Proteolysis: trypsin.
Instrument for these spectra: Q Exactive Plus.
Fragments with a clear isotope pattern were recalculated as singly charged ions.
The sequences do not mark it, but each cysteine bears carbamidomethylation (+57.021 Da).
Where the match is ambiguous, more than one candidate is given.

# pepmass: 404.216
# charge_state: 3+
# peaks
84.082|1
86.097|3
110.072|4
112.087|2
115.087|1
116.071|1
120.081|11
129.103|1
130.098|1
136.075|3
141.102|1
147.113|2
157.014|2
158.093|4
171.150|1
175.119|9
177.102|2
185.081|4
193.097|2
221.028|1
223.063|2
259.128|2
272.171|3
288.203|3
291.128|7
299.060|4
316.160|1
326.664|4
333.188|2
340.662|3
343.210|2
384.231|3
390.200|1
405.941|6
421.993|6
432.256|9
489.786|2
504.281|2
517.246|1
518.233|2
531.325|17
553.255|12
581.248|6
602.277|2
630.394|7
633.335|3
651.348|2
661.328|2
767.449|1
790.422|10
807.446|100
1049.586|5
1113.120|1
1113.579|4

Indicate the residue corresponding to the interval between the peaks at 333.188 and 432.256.
The interval measures 99.068 and matches valine (V), residue mass 99.068.

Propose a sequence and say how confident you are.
{"PAM(ox)QHVVVTGR": "very high"}

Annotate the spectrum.
175.119 y1; 333.188 y3; 432.256 y4; 531.325 y5; 630.394 y6; 767.449 y7; 384.231 y7 2+; 1113.579 y10; 581.248 b5; 291.128 b5 2+; 340.662 b6 2+; 390.200 b7 2+; 158.093 y1-NH3; 316.160 y3-NH3; 1049.586 y10-CH4SO; 141.102 a2; 553.255 a5; 110.072 imm. H; 112.087 imm. R-NH3

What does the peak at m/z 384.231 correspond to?
What appears at m/z 384.231 is y7 2+, namely the last 7 residues (HVVVTGR), charge 2+.

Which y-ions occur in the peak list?
y1, y3, y4, y5, y6, y7 and y10.

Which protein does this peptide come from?
Corrinoid adenosyltransferase (cobO, Q9I472), residues 158 to 168.